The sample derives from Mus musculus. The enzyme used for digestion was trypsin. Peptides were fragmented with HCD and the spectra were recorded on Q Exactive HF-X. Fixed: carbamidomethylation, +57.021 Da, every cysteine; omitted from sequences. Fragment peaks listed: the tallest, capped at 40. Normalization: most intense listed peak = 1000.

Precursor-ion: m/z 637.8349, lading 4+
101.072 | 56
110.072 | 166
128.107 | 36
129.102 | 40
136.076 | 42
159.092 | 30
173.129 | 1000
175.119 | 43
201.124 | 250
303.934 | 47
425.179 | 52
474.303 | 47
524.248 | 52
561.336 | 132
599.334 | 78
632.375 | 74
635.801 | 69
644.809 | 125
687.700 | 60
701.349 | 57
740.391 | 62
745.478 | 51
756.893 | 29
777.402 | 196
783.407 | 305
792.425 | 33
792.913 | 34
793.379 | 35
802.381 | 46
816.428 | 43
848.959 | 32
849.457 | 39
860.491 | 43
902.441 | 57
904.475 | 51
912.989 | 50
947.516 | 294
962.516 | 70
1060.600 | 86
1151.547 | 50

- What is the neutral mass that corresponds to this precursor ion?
  Multiplying (m/z − 1.00728) by 4 gives a neutral mass of 2547.310 Da.

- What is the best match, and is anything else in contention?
  TVESAHVQLAWEHISDLASSVLR
ID confidence: 99%

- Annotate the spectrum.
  {"101.072": "imm Q", "110.072": "imm H", "159.092": "imm W", "173.129": "a2", "175.119": "y1", "201.124": "b2", "425.179": "int(ESAH)", "474.303": "y4", "561.336": "y5", "599.334": "y11²⁺", "632.375": "y6", "687.700": "y18³⁺", "740.391": "y20³⁺", "756.893": "y13²⁺", "783.407": "y21³⁺", "816.428": "y22³⁺", "848.959": "y15²⁺", "849.457": "y15²⁺+i", "860.491": "y8", "902.441": "b16²⁺", "904.475": "y16-NH3²⁺", "912.989": "y16²⁺", "947.516": "y9", "962.516": "y17²⁺", "1060.600": "y10"}

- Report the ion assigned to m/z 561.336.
  m/z 561.336 is labelled y5, which refers to the last 5 residues (SSVLR), charge 1+.

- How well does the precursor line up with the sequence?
  Calc. m/z 637.8343, error +0.9 ppm.

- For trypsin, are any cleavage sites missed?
  Zero.